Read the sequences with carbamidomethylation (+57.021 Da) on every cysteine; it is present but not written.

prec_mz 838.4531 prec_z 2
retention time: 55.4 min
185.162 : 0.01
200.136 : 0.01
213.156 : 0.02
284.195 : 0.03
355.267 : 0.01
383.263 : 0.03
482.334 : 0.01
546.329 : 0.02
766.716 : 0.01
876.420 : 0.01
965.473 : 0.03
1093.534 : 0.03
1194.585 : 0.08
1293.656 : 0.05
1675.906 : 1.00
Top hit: VLAVVTQFNTNNVEK
Probability: 90%
Modifications: none | Calculated mass: 1674.8941 Da | Matched intensity: 95% | Backbone bonds with an ion: 6 of 14 | Protein match: DNA/RNA-binding protein Alba (albA, A0A1N5TRA8) | Taxon: Cuniculiplasma divulgatum | Neutral mass: 1674.892 Da | Specificity: one end was not made by the enzyme | Order taken from the database: V1-L2, F8-K15
Labelled peaks: 965.473 [y8+], 1093.534 [y9+], 1194.585 [y10+], 1293.656 [y11+], 213.156 [b2+], 284.195 [b3+], 383.263 [b4+], 482.334 [b5+], 185.162 [a2+], 1675.906 [precursor+]

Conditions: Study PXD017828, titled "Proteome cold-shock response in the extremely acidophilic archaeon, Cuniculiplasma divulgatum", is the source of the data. Source species: Cuniculiplasma divulgatum. Recorded for this sample: strain: S5 (JCM 30642T); material: cells; medium: modified DSMZ medium 88. enzyme=trypsin.